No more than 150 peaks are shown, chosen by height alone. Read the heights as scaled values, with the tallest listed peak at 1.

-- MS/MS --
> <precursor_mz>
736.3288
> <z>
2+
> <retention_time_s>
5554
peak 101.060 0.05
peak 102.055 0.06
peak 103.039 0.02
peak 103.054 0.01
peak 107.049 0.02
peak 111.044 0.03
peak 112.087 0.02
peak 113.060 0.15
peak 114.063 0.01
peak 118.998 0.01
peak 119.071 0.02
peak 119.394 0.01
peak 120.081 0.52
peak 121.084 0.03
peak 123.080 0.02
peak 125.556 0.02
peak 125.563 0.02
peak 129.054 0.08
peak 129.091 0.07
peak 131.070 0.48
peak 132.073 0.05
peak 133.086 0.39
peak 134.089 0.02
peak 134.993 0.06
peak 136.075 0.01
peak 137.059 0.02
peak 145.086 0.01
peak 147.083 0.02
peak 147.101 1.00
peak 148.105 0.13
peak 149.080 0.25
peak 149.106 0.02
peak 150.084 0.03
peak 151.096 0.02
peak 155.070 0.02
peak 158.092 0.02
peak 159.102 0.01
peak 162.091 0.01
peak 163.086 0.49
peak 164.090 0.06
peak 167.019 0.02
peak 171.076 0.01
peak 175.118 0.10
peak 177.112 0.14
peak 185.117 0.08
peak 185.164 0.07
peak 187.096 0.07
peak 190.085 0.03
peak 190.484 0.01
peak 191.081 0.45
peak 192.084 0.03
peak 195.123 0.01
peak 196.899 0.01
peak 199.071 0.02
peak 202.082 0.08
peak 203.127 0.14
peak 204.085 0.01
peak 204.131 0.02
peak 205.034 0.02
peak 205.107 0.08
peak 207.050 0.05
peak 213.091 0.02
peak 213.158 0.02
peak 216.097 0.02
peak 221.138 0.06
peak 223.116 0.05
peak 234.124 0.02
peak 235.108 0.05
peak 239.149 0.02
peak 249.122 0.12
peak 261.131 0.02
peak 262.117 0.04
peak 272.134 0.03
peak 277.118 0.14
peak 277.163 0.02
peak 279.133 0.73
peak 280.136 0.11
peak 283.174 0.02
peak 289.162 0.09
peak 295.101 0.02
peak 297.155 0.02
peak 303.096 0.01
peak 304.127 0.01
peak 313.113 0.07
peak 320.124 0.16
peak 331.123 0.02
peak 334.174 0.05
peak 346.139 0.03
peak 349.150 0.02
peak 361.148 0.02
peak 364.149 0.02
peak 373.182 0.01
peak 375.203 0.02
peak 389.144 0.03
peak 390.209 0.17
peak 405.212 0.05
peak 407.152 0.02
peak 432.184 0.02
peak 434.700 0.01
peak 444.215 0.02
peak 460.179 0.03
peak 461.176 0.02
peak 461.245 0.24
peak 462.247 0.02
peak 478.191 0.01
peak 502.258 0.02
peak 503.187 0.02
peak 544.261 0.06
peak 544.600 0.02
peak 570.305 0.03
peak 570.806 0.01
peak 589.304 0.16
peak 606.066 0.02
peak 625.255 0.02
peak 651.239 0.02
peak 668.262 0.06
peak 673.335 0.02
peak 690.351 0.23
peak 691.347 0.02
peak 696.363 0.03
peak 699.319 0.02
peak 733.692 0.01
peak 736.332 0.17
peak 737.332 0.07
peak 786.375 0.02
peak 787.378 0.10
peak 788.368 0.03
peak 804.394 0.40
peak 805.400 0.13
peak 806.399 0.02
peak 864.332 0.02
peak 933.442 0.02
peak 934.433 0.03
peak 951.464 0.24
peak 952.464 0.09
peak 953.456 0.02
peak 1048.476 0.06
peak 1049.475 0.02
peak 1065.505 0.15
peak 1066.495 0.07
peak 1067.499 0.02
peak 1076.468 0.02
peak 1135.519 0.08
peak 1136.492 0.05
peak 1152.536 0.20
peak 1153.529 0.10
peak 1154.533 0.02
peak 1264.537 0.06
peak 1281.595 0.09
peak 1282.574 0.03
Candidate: (carb)-FESNFNTQATNR - highly likely
Elemental formula: C61H90N20O23
Precursor mass error: -3.9 ppm
Share of listed intensity explained: 43%
Taxon: Gallus gallus
Measured neutral mass: 1470.643 Da
Residues the ladder does not order: none
Annotation: imm. E (102.055), imm. R-NH3 (112.087), imm. F (120.081), imm. F iso1 (121.084), y1-NH3 (158.092), a1 (163.086), a1 iso1 (164.090), y1 (175.118), b1 (191.081), b1 iso1 (192.084), SN internal (202.082), NT internal (216.097), NF-CO internal (234.124), NF internal (262.117), y2-NH3 (272.134), y2 (289.162), ESN-H2O internal (313.113), b2 (320.124), ESN internal (331.123), SNF internal (349.150), y3-NH3 (373.182), b3-H2O (389.144), y3 (390.209), b3 (407.152), y4-NH3 (444.215), y4 (461.245), y4 iso1 (462.247), ESNF internal (478.191), b4-H2O (503.187), y5 (589.304), b5-NH3 (651.239), b5 (668.262), y6 (690.351), parent++ (736.332), y7 (804.394), y7 iso1 (805.400), y7 iso2 (806.399), y8-NH3 (934.433), y8 (951.464), y8 iso1 (952.464), y9-NH3 (1048.476), y9-NH3 iso1 (1049.475), y9 (1065.505), y10-NH3 (1135.519), y10 (1152.536)

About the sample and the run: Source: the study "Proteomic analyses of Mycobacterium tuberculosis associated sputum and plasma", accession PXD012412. Species listed for the study: Mycobacterium tuberculosis and Homo sapiens. Experimental condition: material: blood plasma; extract: FASP tryptic digest. The proteins underwent trypsin digestion. How were the spectra acquired? On Q Exactive, using HCD.